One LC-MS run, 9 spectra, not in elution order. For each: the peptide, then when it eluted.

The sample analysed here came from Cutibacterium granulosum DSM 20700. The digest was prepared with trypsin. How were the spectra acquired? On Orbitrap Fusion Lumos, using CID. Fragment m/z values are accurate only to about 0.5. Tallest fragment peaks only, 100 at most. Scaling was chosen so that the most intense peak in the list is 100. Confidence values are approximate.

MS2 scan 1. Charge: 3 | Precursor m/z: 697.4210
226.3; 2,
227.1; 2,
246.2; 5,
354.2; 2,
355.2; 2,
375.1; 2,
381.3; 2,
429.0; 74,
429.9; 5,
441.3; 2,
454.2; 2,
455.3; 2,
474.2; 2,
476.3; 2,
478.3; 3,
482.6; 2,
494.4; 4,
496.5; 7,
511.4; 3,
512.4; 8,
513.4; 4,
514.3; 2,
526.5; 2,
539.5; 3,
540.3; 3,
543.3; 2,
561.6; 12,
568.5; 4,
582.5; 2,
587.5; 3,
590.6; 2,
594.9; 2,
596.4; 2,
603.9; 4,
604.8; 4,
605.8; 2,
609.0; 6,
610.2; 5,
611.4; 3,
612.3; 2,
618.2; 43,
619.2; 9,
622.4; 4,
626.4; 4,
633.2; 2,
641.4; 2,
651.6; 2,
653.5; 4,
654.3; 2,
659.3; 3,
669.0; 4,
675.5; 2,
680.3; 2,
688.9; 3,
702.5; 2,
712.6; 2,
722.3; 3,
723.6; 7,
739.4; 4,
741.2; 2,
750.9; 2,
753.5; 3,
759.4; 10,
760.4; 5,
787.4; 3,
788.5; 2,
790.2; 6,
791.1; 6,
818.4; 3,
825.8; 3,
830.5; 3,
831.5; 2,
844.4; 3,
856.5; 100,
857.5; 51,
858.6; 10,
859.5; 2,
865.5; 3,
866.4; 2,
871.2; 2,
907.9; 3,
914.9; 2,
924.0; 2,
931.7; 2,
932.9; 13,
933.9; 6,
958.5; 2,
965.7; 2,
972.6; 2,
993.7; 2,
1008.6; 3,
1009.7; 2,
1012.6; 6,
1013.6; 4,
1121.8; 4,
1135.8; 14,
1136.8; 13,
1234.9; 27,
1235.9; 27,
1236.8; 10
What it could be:
#1 LILTAPIDKLGVPGDIVEVK (confidence 99%)
Assigned peaks: y2 = 246.2 | y5 = 587.5 | y6 = 702.5 | y7 = 759.4 | y8 = 856.5 | y8++ = 429.0 | y10 = 1012.6 | y18++ = 932.9 | b4 = 441.3 | b5 = 512.4 | b9 = 965.7 | b11 = 1135.8 | b12 = 1234.9 | b12++ = 618.2 | b19++ = 972.6 | b5-H2O = 494.4 | y7 isotope = 760.4 | y8 isotope = 857.5 | y10 isotope = 1013.6
Recorded at 66.3 min

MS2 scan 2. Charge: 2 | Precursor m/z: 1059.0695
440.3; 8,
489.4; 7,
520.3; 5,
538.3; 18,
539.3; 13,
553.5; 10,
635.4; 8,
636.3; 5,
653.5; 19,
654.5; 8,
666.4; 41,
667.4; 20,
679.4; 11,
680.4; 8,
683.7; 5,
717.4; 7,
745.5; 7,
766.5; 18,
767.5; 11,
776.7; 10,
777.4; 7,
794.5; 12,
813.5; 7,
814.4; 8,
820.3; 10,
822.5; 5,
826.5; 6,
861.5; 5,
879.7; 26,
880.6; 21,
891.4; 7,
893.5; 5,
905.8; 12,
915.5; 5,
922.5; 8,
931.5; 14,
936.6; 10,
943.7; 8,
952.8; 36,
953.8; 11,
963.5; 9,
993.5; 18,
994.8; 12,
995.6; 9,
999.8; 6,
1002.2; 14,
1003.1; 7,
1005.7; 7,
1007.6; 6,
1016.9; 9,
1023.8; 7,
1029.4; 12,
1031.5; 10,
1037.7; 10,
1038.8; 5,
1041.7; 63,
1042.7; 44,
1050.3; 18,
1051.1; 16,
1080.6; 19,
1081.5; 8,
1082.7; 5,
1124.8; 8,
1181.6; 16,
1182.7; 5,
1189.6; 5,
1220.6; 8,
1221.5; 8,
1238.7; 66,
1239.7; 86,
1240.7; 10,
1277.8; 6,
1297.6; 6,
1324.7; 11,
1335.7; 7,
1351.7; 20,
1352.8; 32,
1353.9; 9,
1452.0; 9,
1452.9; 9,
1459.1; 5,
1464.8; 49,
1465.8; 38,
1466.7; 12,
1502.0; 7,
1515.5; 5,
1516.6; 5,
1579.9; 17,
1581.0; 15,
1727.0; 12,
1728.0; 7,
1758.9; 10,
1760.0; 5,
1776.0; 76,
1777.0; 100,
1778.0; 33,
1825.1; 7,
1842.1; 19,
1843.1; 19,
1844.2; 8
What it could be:
#1 NVKPTILIGTSAQQGAFDEK (confidence 99%)
Assigned peaks: y4 = 538.3 | y6 = 666.4 | y7 = 794.5 | y8 = 922.5 | y9 = 993.5 | y10 = 1080.6 | y11 = 1181.6 | y12 = 1238.7 | y13 = 1351.7 | y14 = 1464.8 | y17 = 1776.0 | y18++ = 952.8 | y19++ = 1002.2 | b6 = 653.5 | b7 = 766.5 | b8 = 879.7 | b9 = 936.6 | b10 = 1037.7 | b11 = 1124.8 | b14 = 1452.0 | b16 = 1579.9 | b17 = 1727.0 | b18 = 1842.1 | y4-H2O = 520.3 | y12-H2O = 1220.6 | y17-NH3 = 1758.9 | y18-H2O++ = 943.7 | b6-H2O = 635.4 | b8-H2O = 861.5 | b18-NH3 = 1825.1 | precursor-H2O++ = 1050.3 | b6 isotope = 654.5 | y6 isotope = 667.4 | b7 isotope = 767.5 | b10 isotope = 1038.8 | y10 isotope = 1081.5 | y11 isotope = 1182.7 | b14 isotope = 1452.9 | y14 isotope = 1465.8 | b16 isotope = 1581.0 | b17 isotope = 1728.0 | y17-NH3 isotope = 1760.0 | y17 isotope = 1777.0 | b18 isotope = 1843.1
Recorded at 42.8 min

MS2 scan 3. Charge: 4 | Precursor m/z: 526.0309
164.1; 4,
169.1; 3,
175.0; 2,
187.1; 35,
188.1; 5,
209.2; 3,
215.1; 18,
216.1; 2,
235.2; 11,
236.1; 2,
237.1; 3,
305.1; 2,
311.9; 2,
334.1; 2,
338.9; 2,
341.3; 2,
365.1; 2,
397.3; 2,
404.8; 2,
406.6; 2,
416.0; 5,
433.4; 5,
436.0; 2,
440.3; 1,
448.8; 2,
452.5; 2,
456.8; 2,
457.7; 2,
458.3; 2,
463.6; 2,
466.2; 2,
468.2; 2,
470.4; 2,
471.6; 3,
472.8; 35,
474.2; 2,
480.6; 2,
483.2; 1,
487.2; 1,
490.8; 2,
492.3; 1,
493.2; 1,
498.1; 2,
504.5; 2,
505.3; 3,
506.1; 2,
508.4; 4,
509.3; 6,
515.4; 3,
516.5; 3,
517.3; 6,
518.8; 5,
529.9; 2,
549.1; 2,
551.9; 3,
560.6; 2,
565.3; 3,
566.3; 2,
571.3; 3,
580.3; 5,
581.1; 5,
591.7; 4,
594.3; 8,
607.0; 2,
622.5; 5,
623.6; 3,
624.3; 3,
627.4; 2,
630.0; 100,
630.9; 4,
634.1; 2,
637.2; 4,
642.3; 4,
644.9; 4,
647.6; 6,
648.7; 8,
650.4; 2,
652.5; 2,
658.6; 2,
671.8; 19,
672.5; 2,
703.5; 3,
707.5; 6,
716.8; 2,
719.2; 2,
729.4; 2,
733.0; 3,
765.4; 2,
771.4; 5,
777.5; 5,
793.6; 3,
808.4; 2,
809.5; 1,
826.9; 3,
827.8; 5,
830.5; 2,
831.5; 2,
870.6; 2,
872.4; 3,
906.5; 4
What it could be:
#1 DVPHVVSAHSLEPFRPWK (confidence 99%)
Assigned peaks: y6 = 830.5 | y16+++ = 630.0 | b2 = 215.1 | a2 = 187.1 | y6 isotope = 831.5
Recorded at 46.1 min

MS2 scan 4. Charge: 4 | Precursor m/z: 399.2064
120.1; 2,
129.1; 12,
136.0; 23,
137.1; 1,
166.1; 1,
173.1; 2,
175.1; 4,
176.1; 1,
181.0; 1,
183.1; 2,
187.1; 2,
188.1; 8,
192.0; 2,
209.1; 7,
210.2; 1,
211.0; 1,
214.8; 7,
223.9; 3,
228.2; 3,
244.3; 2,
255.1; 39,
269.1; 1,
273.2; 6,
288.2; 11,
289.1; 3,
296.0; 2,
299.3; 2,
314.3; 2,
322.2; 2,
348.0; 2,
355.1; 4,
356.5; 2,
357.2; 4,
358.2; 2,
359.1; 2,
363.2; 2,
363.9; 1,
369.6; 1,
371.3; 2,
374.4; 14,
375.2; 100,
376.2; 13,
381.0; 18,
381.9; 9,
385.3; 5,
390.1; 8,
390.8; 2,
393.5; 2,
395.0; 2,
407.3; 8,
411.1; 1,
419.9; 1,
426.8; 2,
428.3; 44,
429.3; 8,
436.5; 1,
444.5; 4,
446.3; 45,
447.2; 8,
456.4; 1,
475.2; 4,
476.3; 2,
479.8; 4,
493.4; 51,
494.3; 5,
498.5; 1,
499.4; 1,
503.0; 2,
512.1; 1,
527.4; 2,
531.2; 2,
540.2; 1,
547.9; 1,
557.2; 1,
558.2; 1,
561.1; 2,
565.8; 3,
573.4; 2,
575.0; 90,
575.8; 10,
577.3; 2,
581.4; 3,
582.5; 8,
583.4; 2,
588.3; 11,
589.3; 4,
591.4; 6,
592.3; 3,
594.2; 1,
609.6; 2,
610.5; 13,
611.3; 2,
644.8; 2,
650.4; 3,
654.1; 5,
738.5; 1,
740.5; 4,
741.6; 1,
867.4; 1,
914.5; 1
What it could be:
#1 VKEASGHEFYASLR (confidence 99%)
Assigned peaks: y1 = 175.1 | y2 = 288.2 | y3 = 375.2 | y4 = 446.3 | b2 = 228.2 | b4 = 428.3 | b9++ = 493.4 | b10++ = 575.0 | y5-H2O = 591.4 | b11++ or y11-H2O++ = 610.5 | immonium Y = 136.0 | y3 isotope = 376.2 | b4 isotope = 429.3 | y4 isotope = 447.2
Recorded at 24.1 min

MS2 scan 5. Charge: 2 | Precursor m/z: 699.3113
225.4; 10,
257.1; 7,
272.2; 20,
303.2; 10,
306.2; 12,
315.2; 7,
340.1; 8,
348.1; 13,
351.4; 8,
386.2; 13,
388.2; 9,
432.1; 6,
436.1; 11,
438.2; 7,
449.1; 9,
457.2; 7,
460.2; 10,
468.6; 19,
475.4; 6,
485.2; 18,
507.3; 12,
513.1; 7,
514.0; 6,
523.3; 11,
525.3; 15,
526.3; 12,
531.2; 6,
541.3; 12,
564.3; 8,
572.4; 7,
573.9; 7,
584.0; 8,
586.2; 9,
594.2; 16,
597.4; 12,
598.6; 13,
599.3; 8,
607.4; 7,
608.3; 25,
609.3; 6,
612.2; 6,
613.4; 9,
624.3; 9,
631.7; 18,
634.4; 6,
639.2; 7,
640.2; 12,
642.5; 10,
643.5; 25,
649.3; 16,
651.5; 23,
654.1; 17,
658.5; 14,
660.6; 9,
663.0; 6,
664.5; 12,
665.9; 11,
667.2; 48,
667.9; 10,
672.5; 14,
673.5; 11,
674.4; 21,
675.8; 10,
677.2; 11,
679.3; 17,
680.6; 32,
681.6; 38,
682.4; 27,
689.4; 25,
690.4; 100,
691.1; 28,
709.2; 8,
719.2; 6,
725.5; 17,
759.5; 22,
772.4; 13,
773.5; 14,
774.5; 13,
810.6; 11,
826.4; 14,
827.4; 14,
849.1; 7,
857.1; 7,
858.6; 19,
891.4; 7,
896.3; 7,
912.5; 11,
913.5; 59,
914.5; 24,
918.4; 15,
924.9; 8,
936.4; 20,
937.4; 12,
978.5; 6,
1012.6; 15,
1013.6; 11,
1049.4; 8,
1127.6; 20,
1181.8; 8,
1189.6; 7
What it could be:
#1 GAGEAVSM(ox)ATSNMR (confidence 99%)
Assigned peaks: y2 = 306.2 | y4 = 507.3 | y5 = 608.3 | y6 = 679.3 | y7 = 826.4 | y8 = 913.5 | y9 = 1012.6 | b4 = 315.2 | b5 = 386.2 | b6 = 485.2 | b7 = 572.4 | b8 = 719.2 | b10 = 891.4 | b11 = 978.5 | y8-NH3 = 896.3 | b9-H2O = 772.4 | precursor-H2O++ = 690.4 | y5 isotope = 609.3 | y8 isotope = 914.5 | y9 isotope = 1013.6
Recorded at 27.3 min

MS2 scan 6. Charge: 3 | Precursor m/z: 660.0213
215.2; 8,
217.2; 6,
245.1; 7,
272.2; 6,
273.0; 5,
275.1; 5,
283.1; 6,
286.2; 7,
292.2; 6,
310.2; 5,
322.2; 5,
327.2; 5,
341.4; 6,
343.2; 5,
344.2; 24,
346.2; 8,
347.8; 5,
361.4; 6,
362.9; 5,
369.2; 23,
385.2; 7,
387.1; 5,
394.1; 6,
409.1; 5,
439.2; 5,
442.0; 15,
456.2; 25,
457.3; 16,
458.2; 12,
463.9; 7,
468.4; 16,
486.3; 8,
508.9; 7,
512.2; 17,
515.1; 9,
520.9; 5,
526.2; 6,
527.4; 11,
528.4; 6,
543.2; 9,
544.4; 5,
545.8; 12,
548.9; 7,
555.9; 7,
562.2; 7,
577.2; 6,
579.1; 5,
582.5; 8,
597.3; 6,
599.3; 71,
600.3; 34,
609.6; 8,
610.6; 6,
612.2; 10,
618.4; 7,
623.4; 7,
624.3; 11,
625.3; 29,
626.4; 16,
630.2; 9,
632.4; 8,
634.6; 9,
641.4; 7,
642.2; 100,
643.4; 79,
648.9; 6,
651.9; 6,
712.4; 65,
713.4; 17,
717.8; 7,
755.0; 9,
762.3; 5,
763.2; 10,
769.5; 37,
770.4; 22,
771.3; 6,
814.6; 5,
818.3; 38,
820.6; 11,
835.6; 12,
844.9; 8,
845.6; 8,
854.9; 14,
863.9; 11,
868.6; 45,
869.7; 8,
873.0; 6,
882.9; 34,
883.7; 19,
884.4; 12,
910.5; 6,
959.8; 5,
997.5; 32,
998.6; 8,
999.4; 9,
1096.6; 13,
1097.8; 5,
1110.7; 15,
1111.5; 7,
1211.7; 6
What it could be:
#1 RAIDANQVIDGLLSHAER (confidence 99%)
Assigned peaks: y4 = 512.2 | y5 = 599.3 | y6 = 712.4 | y8++ = 442.0 | y9 = 997.5 | y10 = 1110.7 | y10++ = 555.9 | b3 = 341.4 | b4 = 456.2 | b5 = 527.4 | b6 = 641.4 | b7 = 769.5 | b8 = 868.6 | b10 = 1096.6 | b10++ = 548.9 | y2-H2O = 286.2 | b6-H2O = 623.4 | y5 isotope = 600.3 | y6 isotope = 713.4 | b7 isotope = 770.4 | b8 isotope = 869.7 | y9 isotope = 998.6
Recorded at 58.3 min

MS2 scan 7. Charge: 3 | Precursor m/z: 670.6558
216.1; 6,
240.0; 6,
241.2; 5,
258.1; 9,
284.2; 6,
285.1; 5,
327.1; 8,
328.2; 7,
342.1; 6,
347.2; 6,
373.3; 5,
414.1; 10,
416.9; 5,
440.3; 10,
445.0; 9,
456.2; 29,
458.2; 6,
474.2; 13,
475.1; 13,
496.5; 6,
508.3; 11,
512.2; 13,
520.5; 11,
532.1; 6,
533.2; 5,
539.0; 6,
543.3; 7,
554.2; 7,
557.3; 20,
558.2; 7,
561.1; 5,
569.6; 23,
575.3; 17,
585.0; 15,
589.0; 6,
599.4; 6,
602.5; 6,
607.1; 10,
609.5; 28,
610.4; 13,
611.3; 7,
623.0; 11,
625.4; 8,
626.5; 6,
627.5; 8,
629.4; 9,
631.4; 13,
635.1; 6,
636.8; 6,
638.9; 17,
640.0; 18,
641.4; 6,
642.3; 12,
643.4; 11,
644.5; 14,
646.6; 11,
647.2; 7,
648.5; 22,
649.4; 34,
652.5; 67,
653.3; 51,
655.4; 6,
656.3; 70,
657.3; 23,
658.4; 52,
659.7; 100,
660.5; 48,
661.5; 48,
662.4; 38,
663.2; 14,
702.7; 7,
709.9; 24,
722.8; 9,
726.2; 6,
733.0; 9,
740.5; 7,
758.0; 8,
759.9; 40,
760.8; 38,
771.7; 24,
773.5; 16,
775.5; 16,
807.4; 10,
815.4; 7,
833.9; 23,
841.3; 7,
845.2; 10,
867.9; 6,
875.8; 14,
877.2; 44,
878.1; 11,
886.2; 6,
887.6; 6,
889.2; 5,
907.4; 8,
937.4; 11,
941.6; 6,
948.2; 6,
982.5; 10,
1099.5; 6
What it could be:
#1 EQSM(ox)TVTGGSALGKDEIDR (confidence 99%)
Assigned peaks: y5 = 647.2 | y6 = 775.5 | y13++ = 659.7 | y14++ = 709.9 | y15++ = 759.9 | y16++ = 833.9 | y17++ = 877.2 | b2 = 258.1 | b9 = 907.4 | y7-NH3 = 815.4 | b3-H2O = 327.1 | b4-H2O = 474.2 | b4-NH3 = 475.1 | b5-H2O = 575.3 | y12++ or b13-H2O++ = 609.5
Recorded at 27.3 min

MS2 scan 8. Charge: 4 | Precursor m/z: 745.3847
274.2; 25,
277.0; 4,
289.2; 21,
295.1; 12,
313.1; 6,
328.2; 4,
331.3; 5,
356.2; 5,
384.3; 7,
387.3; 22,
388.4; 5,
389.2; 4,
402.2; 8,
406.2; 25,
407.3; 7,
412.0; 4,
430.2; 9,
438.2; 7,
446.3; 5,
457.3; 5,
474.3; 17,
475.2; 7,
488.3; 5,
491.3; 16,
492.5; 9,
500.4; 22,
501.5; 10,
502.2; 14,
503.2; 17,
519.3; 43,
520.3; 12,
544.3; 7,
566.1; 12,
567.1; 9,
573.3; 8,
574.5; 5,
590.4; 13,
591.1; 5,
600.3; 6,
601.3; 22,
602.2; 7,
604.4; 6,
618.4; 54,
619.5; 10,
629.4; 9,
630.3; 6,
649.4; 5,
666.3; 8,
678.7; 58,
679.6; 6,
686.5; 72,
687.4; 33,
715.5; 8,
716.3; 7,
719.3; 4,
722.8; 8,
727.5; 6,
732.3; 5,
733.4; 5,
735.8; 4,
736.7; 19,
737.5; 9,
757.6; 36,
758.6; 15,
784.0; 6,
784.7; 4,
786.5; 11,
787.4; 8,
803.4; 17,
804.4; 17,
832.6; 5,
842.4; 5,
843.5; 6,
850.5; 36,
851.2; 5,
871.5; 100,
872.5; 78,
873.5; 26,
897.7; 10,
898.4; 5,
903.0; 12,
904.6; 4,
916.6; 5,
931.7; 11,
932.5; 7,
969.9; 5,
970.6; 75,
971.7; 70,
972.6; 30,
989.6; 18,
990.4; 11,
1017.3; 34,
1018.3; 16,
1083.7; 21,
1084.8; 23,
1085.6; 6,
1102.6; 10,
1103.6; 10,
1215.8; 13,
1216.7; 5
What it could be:
#1 ADSGVSNLTRPEAISATHAALLHYVDNR (confidence 98%)
Assigned peaks: y2 = 289.2 | y4 = 503.2 | y5 = 666.3 | y6 = 803.4 | y7 = 916.6 | y14++ = 784.7 | y18++ = 989.6 | y23+++ = 850.5 | b3 = 274.2 | b4 = 331.3 | b5 = 430.2 | b18++ = 904.6 | b26+++ = 897.7 | y3-NH3 = 387.3 | y3-NH3 isotope = 388.4
Recorded at 52.0 min

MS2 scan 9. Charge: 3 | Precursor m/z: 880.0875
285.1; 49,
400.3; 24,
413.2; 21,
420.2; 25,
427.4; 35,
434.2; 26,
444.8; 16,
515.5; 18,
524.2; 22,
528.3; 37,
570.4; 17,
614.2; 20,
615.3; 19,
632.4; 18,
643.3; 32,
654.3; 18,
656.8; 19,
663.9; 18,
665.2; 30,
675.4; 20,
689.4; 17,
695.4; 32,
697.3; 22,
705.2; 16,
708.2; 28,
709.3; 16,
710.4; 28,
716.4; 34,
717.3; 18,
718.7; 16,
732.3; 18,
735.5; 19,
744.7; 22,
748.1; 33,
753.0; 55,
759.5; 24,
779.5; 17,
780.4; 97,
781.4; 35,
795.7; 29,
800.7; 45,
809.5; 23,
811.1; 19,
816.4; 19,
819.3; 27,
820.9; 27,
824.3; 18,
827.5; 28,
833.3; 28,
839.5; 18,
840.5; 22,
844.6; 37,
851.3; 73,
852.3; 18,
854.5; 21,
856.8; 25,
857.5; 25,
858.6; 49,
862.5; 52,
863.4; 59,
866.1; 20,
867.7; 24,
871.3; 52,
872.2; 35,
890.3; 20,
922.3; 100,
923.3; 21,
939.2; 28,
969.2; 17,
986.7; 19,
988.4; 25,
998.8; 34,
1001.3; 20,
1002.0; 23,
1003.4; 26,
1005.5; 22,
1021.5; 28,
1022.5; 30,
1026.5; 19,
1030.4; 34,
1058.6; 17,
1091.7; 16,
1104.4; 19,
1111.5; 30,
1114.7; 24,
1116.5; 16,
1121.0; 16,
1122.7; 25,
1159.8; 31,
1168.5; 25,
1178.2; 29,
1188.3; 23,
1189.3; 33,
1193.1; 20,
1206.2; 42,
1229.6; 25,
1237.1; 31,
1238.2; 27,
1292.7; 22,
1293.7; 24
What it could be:
#1 FHQDKNTDNFVSALVAAHDKYAM(ox) (confidence 99%)
Assigned peaks: y3 = 400.3 | y4 = 528.3 | y5 = 643.3 | y6 = 780.4 | y7 = 851.3 | y8 = 922.3 | y9 = 1021.5 | y12 = 1292.7 | b2 = 285.1 | b3 = 413.2 | b7 = 871.3 | b13++ = 753.0 | b14++ = 809.5 | b18++ = 998.8 | b22++ = 1237.1 | y9-H2O = 1003.4 | b10-H2O = 1229.6 | y6 isotope = 781.4 | y7 isotope = 852.3 | b7 isotope = 872.2 | y8 isotope = 923.3
Recorded at 49.9 min